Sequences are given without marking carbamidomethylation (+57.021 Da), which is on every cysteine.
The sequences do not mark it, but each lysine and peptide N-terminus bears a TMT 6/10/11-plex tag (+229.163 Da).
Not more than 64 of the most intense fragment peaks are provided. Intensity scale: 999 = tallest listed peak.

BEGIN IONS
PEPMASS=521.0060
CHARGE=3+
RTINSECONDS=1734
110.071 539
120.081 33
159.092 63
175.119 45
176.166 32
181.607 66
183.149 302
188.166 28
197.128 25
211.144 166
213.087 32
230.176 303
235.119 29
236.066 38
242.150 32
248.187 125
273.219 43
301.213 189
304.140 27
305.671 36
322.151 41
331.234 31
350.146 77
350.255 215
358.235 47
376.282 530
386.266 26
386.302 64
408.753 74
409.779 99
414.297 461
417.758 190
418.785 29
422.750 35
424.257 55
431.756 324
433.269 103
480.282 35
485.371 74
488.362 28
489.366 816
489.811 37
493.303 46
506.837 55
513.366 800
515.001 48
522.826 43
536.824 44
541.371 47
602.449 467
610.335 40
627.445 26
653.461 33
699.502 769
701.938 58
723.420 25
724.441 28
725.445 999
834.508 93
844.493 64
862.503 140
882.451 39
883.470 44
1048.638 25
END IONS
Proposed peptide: AIVPDHPLLK, probability 0.99
Mods: only the fixed ones; Molecular formula: C68[13C]8H127N15[15N]2O17; Error: +10.0 ppm; Share of listed intensity explained: 78%; Bond coverage: 8 of 9; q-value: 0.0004; Protein: Exoribonuclease 2 (rnb, Q8X7D6); Protein's organism: Escherichia coli; Measured neutral mass: 1559.996 Da; Order not shown by the fragments: P4-D5
Annotation:
mz,ion
376.282,y1
489.366,y2
602.449,y3
699.502,y4
350.255,y4 2+
418.785,y5 2+
1048.638,y7
301.213,b1
414.297,b2
513.366,b3
725.445,b5
862.503,b6
431.756,b6 2+
480.282,b7 2+
536.824,b8 2+
844.493,b6-H2O
422.750,b6-H2O 2+
273.219,a1
386.302,a2
485.371,a3
834.508,a6
515.001,prec-H2O 3+
183.149,int PL-CO
197.128,int VP
211.144,int PL
213.087,int PD
235.119,int HP
350.146,int PDH
110.071,H immonium

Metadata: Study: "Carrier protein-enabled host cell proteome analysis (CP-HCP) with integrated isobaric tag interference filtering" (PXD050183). Organism(s): Escherichia coli. Sample details: strain: DH5-alpha; material: cell lysate digest; medium: LB broth. Proteins were cut into peptides with trypsin. Instrument = Orbitrap Fusion; fragmentation = HCD.